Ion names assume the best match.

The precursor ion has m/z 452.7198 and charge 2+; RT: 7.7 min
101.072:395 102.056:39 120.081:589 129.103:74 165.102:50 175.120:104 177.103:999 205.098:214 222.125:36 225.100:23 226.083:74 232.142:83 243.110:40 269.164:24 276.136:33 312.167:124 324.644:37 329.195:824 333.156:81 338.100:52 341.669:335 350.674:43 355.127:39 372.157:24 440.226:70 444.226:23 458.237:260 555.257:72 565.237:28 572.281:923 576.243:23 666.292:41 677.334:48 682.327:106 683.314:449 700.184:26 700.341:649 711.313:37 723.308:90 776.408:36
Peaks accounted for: 175.120 = y1 +R; 232.142 = y2 +G; 329.195 = y3 +P; 458.237 = y4 +E; 572.281 = y5 +N; 700.341 = y6 +Q; 350.674 = y6²⁺; 205.098 = b2 +GF; 333.156 = b3 +Q; 576.243 = b5 +NE; 312.167 = y3-NH3; 440.226 = y4-H2O; 555.257 = y5-NH3; 682.327 = y6-H2O; 683.314 = y6-NH3; 341.669 = y6-H2O²⁺; 177.103 = a2; 243.110 = int. QN; 276.136 = int. FQ; 101.072 = imm Q; 102.056 = imm E; 120.081 = imm F
Rank 1: GFQNEPGR
Match confidence: 0.99
Other possibilities: none close
Modifications: none
Mass error: +5.7 ppm
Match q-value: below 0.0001
Protein: CxxC-x17-CxxC domain protein (DEACI_1344, A0A8S0XBB4)
Location: 30-37
Protein's organism: Acididesulfobacillus acetoxydans
Neutral mass: 903.425 Da

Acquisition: Origin (species): Acididesulfobacillus acetoxydans. Experimental condition: strain: DSM 29876; material: cells; medium: anoxic basal medium with glycerol and yeast extract; time: mid-exponential phase; treatment: nitrate as electron acceptor (20 mM nitrate). For digestion, trypsin was used. MS instrument: Orbitrap Exploris 480 | fragmentation: HCD.